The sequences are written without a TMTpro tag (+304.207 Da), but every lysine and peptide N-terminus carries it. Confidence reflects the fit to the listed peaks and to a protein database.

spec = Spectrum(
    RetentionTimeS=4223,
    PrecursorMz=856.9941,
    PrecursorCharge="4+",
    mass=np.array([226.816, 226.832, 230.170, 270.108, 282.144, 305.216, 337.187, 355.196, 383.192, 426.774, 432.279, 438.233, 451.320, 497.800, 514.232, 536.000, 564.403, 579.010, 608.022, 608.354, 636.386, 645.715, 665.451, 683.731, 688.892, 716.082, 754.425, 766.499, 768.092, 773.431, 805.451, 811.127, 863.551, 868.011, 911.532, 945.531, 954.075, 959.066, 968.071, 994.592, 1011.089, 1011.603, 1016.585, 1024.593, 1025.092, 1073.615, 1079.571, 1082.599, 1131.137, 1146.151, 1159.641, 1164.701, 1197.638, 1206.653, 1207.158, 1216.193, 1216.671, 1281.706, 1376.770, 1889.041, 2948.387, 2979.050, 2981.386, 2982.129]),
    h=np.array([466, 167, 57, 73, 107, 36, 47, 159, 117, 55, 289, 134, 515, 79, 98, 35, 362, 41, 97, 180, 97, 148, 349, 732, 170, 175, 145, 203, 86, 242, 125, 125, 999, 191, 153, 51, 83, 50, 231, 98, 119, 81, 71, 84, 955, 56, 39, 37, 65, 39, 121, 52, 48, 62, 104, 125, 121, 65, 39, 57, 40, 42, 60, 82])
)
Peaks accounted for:
863.551 y5
1025.092 b10^2
683.731 b10^3
451.320 y1
564.403 y2
665.451 y3
432.279 y5^2
773.431 b13^3
968.071 b9^2
766.499 y4
868.011 b7^2
608.354 b8^3+i
716.082 b11^3
688.892 y10^2
911.532 b8^2
645.715 b9^3
754.425 b12^3
811.127 b14^3
1216.193 b14^2
1159.641 b13^2
383.192 internal PN[Deamidated]GL
994.592 y6
514.232 internal PN[Deamidated]GLM
608.022 b8^3
497.800 y6^2
270.108 internal PN[Deamidated]G
1016.585 b10-NH3^2
1131.137 b12^2
1281.706 b15^2
1073.615 b11^2
426.774 b2^2
1164.701 y8
959.066 b9-H2O^2
579.010 b7^3
1376.770 y10
305.216 cleaved tag
536.000 b6^3
Candidate sequences:
* KDKYGTESLNPN[Deamidated]GLMPTTLK (prob. 99%)
Theoretical neutral mass: 3423.9430 Da
Precursor mass error: +1.3 ppm
Backbone bonds with an ion: 15 of 19
Protein: Delta-aminolevulinic acid dehydratase (hemB, Q6MHU2)
Taxon: Bdellovibrio bacteriovorus

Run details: Digestion was done with trypsin. Which instrument? Orbitrap Fusion Lumos.